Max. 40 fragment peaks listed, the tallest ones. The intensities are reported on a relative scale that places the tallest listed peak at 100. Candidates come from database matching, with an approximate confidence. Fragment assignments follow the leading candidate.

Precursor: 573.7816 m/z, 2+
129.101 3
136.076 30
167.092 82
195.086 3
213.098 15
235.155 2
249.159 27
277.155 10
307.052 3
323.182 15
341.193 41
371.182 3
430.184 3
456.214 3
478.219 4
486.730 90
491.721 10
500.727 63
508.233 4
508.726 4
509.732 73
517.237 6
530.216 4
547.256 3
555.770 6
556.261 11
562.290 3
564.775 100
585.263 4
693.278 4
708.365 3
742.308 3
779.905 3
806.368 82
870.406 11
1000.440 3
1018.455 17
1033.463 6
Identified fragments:
- 129.101: y1-H2O
- 136.076: Y immonium
- 249.159: a2
- 277.155: b2
- 323.182: y2-H2O
- 341.193: y2
- 371.182: y5++
- 456.214: y3
- 491.721: b7-H2O++
- 500.727: b7++
- 508.233: y7-H2O++
- 508.726: y7-NH3++
- 517.237: y7++
- 530.216: internal ERED
- 562.290: b4
- 564.775: p-H2O++
- 585.263: y4
- 806.368: b6
- 870.406: y6
- 1000.440: b7
- 1033.463: y7
First choice: LYEREDH[Carbamidomethyl]K [probable, 90%]
Modified residues: carbamidomethylation on H7
Formula: C49H75N15O17
Mass error: +1.8 ppm
Share of listed intensity explained: 57%
Source protein: Gamma-crystallin C (CRYGC, P07315)
Position in protein: 92-99
Taxon: Homo sapiens
Order not shown by the fragments: none

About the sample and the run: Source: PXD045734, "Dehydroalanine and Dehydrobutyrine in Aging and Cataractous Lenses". The sample was sourced from Homo sapiens. The sample: material: lens fiber cells; extract: urea-insoluble fraction; lens region: outer nucleus. The enzyme used for digestion was trypsin. Measured on Q Exactive (HCD).